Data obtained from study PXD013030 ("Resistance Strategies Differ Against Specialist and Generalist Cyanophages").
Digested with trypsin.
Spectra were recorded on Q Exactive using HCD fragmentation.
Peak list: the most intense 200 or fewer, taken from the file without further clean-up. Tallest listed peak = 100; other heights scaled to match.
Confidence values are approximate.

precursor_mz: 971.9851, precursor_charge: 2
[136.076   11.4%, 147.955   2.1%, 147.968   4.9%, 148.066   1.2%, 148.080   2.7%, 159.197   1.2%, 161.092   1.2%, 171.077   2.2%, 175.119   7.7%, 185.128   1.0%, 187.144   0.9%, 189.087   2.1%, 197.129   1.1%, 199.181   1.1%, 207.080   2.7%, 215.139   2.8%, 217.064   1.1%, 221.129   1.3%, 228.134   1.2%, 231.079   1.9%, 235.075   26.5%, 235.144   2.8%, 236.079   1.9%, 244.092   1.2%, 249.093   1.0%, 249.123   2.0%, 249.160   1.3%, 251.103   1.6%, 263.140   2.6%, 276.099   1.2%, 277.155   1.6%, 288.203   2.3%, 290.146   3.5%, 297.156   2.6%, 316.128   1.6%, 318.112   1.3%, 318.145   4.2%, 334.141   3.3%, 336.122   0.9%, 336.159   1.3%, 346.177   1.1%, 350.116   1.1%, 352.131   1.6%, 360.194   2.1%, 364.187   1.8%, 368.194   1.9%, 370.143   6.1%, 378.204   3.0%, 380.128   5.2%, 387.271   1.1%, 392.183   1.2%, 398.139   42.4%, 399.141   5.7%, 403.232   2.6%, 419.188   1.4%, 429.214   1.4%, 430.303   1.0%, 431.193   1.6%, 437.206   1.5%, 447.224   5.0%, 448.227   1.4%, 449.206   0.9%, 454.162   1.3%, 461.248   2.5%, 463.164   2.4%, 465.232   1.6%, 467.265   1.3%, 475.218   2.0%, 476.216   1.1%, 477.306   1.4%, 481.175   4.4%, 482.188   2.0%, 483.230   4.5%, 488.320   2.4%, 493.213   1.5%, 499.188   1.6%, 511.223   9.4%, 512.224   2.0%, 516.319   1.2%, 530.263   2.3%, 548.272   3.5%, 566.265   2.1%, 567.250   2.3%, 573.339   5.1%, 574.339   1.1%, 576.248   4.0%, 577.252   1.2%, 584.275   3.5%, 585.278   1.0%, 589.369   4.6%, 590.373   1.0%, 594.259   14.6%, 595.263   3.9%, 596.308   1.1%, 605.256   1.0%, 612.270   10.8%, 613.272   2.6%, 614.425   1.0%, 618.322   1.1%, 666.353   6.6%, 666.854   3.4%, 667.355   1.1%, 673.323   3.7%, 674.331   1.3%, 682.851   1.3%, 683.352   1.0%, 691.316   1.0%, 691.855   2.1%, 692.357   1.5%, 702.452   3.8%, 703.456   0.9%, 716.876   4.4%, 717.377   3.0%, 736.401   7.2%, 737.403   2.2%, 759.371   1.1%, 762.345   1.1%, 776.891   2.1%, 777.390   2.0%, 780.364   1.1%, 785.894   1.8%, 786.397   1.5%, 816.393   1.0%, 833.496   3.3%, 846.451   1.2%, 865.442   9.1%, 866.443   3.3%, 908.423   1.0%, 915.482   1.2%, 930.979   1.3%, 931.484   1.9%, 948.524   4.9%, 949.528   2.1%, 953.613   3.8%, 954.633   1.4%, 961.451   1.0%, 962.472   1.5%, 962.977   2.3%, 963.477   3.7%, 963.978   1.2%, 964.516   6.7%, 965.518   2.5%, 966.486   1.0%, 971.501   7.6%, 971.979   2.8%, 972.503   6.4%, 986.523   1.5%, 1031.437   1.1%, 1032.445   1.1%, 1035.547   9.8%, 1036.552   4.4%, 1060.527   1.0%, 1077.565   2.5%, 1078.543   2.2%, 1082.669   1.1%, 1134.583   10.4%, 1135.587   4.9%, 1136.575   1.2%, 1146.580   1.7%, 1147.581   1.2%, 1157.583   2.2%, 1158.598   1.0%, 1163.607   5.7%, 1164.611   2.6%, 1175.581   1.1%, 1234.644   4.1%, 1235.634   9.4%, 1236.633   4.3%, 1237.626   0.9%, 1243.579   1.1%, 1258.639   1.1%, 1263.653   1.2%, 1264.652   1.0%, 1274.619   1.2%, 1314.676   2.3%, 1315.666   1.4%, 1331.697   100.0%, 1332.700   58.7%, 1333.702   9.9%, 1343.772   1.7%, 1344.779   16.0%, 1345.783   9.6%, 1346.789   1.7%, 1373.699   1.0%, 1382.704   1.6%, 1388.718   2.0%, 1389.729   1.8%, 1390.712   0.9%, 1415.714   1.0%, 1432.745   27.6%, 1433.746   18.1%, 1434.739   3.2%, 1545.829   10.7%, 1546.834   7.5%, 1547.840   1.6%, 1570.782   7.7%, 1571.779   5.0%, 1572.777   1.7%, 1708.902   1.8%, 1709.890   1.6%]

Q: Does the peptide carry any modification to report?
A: Yes. On the peptide: oxidation on M1.

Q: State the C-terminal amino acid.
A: R = arginine.

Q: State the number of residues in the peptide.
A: Peptide length = 17 residues.

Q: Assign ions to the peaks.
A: 175.119 y1, 290.146 y2, 403.232 y3, 516.319 y4, 573.339 y5, 736.401 y6, 865.442 y7, 964.516 y8, 1035.547 y9, 1163.607 y10, 1234.644 y11, 1331.697 y12, 666.353 y12^2, 1432.745 y13, 716.876 y13^2, 1545.829 y14, 1708.902 y15, 235.075 b2, 398.139 b3, 511.223 b4, 612.270 b5, 780.364 b7, 908.423 b8, 1146.580 y10-NH3, 1314.676 y12-NH3, 1415.714 y13-NH3, 171.077 b2-CH4SO, 217.064 b2-H2O, 334.141 b3-CH4SO, 380.128 b3-H2O, 447.224 b4-CH4SO, 493.213 b4-H2O, 548.272 b5-CH4SO, 594.259 b5-H2O, 691.316 b6-H2O, 762.345 b7-H2O, 961.451 b9-H2O, 207.080 a2, 370.143 a3, 483.230 a4, 584.275 a5, 962.977 parent-H2O^2, 963.477 parent-NH3^2, 971.979 parent^2, 187.144 int LT-CO, 197.129 int LT-H2O, 215.139 int LT, 249.160 int YL-CO, 251.103 int SY, 277.155 int YL, 297.156 int PAQ, 346.177 int SYL-H2O, 360.194 int YLT-H2O, 364.187 int SYL, 368.194 int PAQA, 378.204 int YLT, 392.183 int VEY, 449.206 int VEYG, 465.232 int SYLT, 467.265 int PAQAV, 596.308 int PAQAVE, 136.076 Y immonium, 236.079 b2+i, 399.141 b3+i, 448.227 b4-CH4SO+i, 512.224 b4+i, 574.339 y5+i, 585.278 a5+i, 595.263 b5-H2O+i, 613.272 b5+i, 666.854 y12^2+i, 667.355 y12^2+2i, 717.377 y13^2+i, 737.403 y6+i, 866.443 y7+i, 963.978 parent-NH3^2+i, 965.518 y8+i, 1036.552 y9+i, 1147.581 y10-NH3+i, 1164.611 y10+i, 1332.700 y12+i, 1333.702 y12+2i, 1433.746 y13+i, 1434.739 y13+2i, 1546.834 y14+i, 1547.840 y14+2i

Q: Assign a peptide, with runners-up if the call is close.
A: M[Oxidation]SYLTPAQAVEYGLIDR
Confidence: near certain

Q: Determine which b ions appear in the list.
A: b2, b3, b4, b5, b7 and b8.

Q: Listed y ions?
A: y1, y2, y3, y4, y5, y6, y7, y8, y9, y10, y11, y12, y13, y14 and y15.

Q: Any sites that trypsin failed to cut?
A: Missed sites: 0.